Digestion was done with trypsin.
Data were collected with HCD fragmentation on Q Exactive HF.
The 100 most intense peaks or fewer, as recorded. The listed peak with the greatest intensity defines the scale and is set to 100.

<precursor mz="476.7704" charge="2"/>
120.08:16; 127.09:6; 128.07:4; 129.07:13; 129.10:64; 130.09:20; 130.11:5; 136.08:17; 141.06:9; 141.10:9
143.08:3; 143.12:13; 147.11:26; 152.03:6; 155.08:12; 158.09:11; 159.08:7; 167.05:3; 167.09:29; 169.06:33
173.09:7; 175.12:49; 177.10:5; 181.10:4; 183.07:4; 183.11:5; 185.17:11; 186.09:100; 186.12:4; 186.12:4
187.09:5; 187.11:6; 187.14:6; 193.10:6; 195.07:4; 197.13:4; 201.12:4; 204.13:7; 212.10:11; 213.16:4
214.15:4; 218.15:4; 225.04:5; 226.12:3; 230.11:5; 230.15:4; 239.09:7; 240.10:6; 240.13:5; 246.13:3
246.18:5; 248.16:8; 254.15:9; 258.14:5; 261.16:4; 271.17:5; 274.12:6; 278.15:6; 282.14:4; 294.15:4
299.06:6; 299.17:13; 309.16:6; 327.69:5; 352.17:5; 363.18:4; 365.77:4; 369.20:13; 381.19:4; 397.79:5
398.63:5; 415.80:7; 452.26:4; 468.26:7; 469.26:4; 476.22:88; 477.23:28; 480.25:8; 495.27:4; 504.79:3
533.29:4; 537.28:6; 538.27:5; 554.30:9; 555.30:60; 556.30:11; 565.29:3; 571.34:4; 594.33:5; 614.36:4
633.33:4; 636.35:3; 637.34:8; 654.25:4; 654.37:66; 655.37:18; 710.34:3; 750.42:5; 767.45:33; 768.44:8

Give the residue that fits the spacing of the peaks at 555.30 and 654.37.
A difference of 99.07 is observed; it matches valine (V), residue mass 99.07.

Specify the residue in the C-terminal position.
Arginine [R].

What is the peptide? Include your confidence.
GQIVSVH[Carbamidomethyl]R [fairly confident]

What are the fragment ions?
mz,ion
158.09,a(2)
169.06,b(2)-NH3
175.12,y(1)
185.17,IV-CO internal
186.09,b(2)
187.09,b(2) iso1
187.11,VS internal
213.16,IV internal
271.17,a(3)
278.15,y(4)²⁺
282.14,b(3)-NH3
299.17,b(3)
327.69,y(5)²⁺
352.17,y(2)-NH3
363.18,SVH[Carbamidomethyl]-H2O internal
369.20,y(2)
381.19,SVH[Carbamidomethyl] internal
468.26,y(3)
469.26,y(3) iso1
537.28,y(4)-H2O
538.27,y(4)-NH3
555.30,y(4)
556.30,y(4) iso1
636.35,y(5)-H2O
637.34,y(5)-NH3
654.37,y(5)
655.37,y(5) iso1
750.42,y(6)-NH3
767.45,y(6)